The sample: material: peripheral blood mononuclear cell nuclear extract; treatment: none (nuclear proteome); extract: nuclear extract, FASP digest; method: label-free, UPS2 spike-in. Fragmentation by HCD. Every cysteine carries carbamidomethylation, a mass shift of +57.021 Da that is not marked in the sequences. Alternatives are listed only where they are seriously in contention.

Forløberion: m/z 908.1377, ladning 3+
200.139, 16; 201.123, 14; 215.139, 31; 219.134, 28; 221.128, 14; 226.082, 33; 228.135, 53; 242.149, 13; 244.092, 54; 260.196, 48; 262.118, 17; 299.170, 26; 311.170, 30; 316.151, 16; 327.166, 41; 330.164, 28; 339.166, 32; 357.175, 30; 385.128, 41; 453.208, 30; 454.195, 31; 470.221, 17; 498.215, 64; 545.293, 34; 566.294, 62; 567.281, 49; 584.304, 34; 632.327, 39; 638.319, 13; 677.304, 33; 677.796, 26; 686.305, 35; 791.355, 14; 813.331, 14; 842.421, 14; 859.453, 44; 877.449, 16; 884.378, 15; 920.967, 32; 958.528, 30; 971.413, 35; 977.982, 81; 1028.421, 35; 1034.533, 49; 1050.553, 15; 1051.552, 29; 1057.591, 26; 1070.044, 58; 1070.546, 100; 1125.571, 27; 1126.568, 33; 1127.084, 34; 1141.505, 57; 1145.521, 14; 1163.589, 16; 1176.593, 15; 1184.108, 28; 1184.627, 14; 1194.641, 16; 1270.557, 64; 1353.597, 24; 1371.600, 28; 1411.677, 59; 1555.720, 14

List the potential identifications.
ENLNLALNSASAIGCHVVNIGAEDLK - almost certain, 99%

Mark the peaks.
260.20  y2
632.33  y6
859.45  y8
958.53  y9
1057.59  y10
1194.64  y11
1411.68  y13
877.45  y17^2
920.97  y18^2
977.98  y19^2
1034.53  y20^2
1070.04  y21^2
1126.57  y22^2
244.09  b2
357.18  b3
584.30  b5
842.42  y8-17
226.08  b2-18
339.17  b3-18
453.21  b4-18
454.20  b4-17
566.29  b5-18
567.28  b5-17
638.32  b6-17
200.14  internal-NL-28
228.14  internal-NL
242.15  internal-AIG
299.17  internal-NLA
1070.55  y21^2 isotope

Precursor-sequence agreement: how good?
The theoretical m/z is 908.1325, which gives an error of +5.8 ppm.

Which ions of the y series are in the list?
y2, y6, y8, y9, y10, y11, y13, y17, y18, y19, y20, y21 and y22.

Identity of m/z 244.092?
m/z 244.092: b2, the first 2 residues (EN), charge 1+.

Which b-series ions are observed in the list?
b2, b3 and b5.